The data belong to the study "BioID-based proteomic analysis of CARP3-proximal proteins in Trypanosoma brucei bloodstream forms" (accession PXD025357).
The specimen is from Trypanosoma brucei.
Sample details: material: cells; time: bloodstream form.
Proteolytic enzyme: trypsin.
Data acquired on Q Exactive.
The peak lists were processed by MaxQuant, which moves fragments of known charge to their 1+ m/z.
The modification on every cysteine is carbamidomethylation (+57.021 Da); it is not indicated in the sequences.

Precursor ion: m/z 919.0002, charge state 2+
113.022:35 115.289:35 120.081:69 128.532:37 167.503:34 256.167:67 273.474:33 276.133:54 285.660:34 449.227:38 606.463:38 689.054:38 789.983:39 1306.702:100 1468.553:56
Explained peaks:
- imm(F), 120.08
- b3+, 256.17
- y11+, 1306.70
Call: LAAFQPDIIEFFLANK
Confidence: possible
Measured neutral mass: 1835.986 Da